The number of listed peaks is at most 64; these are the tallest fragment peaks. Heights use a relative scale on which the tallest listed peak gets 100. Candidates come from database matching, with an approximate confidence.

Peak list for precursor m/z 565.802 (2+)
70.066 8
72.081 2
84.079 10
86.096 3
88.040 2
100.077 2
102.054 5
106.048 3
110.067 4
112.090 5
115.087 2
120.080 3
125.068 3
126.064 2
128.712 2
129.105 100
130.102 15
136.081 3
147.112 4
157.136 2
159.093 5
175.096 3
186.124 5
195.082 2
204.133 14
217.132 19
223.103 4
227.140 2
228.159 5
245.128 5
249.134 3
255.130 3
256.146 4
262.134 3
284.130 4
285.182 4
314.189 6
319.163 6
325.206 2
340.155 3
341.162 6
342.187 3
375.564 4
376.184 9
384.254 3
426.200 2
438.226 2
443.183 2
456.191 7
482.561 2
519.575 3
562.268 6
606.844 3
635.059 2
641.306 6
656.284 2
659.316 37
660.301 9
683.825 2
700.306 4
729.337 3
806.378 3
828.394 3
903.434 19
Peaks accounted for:
- 129.105: y1-H2O
- 659.316: y6
- 903.434: y8
- 204.133: y2
- 84.079: imm K-NH3
- 376.184: y4
- 70.066: imm P
- 456.191: PWGD internal
- 319.163: y3
- 341.162: PWG internal
- 641.306: y6-H2O
- 562.268: y5
- 159.093: imm W
- 186.124: y2-H2O
- 285.182: b5++
- 700.306: PFPWGD internal
- 147.112: y1
- 342.187: PFP internal
- 806.378: y7
- 120.080: imm F
- 72.081: imm V
- 88.040: imm D
Best match: VKPFPWGDGK, 0.99
Modified residues: none
Intensity explained: 62%
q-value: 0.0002
Protein: Uncharacterized protein LOC100578821 (LOC100578821, A0A7M7L5B8)
Residues: 355-364
Species: Apis mellifera

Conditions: The sample derives from Apis mellifera. The study catalogues the proteins of honeybee sperm. Sperm was separated from seminal fluid of pooled ejaculates from sexually mature males and analysed by 2D PAGE with LC-MS of spots and by gel-free MudPIT. Sample details: material: sperm; time: adult male, 2-3 weeks after emergence; method: MudPIT, strong cation exchange then C18, Agilent QTOF. The proteins underwent trypsin digestion.